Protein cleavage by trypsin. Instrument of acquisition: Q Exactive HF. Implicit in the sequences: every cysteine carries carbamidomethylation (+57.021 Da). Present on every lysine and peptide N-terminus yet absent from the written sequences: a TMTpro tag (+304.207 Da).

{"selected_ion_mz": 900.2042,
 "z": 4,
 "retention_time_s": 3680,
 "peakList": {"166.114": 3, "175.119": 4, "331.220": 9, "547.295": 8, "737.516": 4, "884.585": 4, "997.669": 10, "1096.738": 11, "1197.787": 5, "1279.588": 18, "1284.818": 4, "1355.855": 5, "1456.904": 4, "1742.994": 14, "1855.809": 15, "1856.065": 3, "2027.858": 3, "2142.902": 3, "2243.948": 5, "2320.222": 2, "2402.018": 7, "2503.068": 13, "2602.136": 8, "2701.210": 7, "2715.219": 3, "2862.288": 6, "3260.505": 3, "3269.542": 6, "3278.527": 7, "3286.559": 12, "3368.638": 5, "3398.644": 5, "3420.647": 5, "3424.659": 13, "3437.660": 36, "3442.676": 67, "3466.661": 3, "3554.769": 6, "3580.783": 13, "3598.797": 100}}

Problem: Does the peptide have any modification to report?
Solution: None.

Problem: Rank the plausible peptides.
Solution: KFLVTSATNGDITCSDTTGTQEDTDRR
Assignment confidence: high

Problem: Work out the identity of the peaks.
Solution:
175.12	y1
331.22	y2
166.11	y2²⁺
547.30	y4
1279.59	y11
1855.81	y16
2027.86	y18
737.52	b1
884.59	b2
997.67	b3
1096.74	b4
1197.79	b5
1284.82	b6
1355.86	b7
1456.90	b8
1742.99	b11
1856.07	b12

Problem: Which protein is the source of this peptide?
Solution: Kinase D-interacting substrate of 220 kDa (Kidins220, Q9EQG6), residues 854 to 880.

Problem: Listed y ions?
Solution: y1, y2, y4, y11, y16 and y18.

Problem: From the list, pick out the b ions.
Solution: b1, b2, b3, b4, b5, b6, b7, b8, b11 and b12.

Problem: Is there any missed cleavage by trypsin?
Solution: Missed cleavages: 2; C-terminal to K1 and R26.